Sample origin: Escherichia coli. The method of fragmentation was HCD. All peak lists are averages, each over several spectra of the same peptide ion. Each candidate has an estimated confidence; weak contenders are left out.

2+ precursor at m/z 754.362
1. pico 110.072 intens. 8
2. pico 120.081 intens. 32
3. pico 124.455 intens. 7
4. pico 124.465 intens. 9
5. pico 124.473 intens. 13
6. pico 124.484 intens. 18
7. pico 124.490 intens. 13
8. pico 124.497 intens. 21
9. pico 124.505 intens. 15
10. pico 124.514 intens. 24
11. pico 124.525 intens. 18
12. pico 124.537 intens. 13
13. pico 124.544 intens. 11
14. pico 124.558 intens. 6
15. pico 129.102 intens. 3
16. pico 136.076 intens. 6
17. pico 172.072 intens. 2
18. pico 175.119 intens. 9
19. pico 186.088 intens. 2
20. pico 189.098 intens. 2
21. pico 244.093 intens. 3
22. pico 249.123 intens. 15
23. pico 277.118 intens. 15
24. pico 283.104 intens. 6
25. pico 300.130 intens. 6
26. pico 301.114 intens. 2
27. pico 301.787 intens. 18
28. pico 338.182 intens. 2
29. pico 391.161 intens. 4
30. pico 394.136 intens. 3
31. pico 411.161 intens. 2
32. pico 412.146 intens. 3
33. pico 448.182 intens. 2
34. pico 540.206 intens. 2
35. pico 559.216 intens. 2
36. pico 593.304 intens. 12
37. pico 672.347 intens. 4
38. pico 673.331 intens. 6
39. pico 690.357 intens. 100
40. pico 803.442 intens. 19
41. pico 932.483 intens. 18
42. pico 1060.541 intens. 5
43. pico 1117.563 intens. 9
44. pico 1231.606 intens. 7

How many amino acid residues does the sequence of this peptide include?
The peptide is 13 residues long.

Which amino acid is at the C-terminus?
The residue is arginine (R).

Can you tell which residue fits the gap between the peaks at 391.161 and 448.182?
Observed 57.021, residue mass 57.021, matched to glycine (G).

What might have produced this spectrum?
1. FENGQELPPGTYR, high

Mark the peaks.
immonium F at 120.081; immonium Y at 136.076; int NG at 172.072; y1 at 175.119; int GQ at 186.088; int EN at 244.093; a2 at 249.123; b2 at 277.118; int ENG-H2O at 283.104; int NGQ at 300.130; int ENG at 301.114; y2 at 338.182; b3 at 391.161; b4 at 448.182; b5-NH3 at 559.216; y5 at 593.304; y6-H2O at 672.347; y6-NH3 at 673.331; y6 at 690.357; y7 at 803.442; y8 at 932.483; y9 at 1060.541; y10 at 1117.563; y11 at 1231.606

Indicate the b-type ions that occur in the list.
b2, b3 and b4.